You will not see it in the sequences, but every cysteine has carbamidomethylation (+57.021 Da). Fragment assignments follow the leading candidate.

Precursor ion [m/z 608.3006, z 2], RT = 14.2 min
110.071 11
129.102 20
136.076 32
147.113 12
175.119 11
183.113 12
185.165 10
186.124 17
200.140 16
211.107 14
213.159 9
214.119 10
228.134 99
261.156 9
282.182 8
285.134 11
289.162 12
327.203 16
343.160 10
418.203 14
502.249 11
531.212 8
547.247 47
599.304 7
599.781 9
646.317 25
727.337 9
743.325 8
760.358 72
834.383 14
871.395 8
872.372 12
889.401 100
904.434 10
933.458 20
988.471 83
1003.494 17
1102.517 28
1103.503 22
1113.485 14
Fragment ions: {"y1": 175.119, "y2": 289.162, "y3": 418.203, "y4": 547.247, "y5": 646.317, "y6": 760.358, "y7": 889.401, "y8": 988.471, "y9": 1102.517, "b2": 228.134, "b3": 327.203, "y7-H2O": 871.395, "y7-NH3": 872.372, "b2-NH3": 211.107, "a2": 200.140, "internal NV-CO": 186.124, "internal NV": 214.119, "internal NVE": 343.160}
Leading candidate: INVENVEENR
Certainty: 99%
Also possible: none in contention
Calculated monoisotopic mass: 1214.5891 Da
Bonds covered: 9 of 9
Observed mass: 1214.587 Da
Stretches of unproven order: none

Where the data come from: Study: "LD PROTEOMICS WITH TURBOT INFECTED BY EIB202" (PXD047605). Organism: Scophthalmus maximus. Recorded for this sample: material: liver lipid droplets; time: 48 hours post-injection; treatment: PBS injection (control). Digestion was done with trypsin. Fragmentation: HCD; instrument: Q Exactive HF.